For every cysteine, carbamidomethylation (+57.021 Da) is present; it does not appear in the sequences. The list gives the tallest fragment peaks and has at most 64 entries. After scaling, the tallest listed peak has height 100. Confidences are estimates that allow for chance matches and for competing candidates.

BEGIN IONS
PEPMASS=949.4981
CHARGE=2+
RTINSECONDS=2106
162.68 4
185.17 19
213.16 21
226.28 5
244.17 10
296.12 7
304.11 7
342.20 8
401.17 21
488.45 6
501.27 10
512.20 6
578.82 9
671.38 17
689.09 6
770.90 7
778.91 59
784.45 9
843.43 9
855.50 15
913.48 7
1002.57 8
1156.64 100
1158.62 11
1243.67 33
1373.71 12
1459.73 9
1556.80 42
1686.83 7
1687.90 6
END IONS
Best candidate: VIEPSESPGFALGIGEAPK
Match confidence: 99%
Mods: none
Molecular formula: C86H136N20O28
Calculated mass: 1896.9833 Da
Precursor error: -0.9 ppm
Backbone bonds with an ion: 11 of 18
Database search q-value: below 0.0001
Specificity: one end was not made by the enzyme
Annotated peaks: {"y12": 1156.64, "y16^2": 778.91, "y16": 1556.80, "y13": 1243.67, "b2": 213.16, "int. PSES": 401.17, "a2": 185.17, "y7": 671.38, "y9": 855.50, "y5": 501.27, "y2": 244.17, "y17^2": 843.43, "y12^2": 578.82, "y8": 784.45, "y15": 1459.73, "b3": 342.20, "y10": 1002.57, "int. SES": 304.11}

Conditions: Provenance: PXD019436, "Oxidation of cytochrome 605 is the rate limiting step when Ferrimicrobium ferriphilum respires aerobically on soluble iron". The sample material stems from Ferrimicrobium acidiphilum DSM 19497. Cells lysed in 1% SDS with sonication, reduced with TCEP, alkylated with iodoacetamide, chloroform-methanol precipitated, trypsin digested, SepPak cleaned, basic reverse phase fractionated into 12 fractions; nano C18 LC on Orbitrap Fusion, DDA HCD. Conditions of this sample: strain: DSM 19497; material: cells. Enzyme: trypsin. Fragmentation by HCD; spectra measured on Orbitrap Fusion.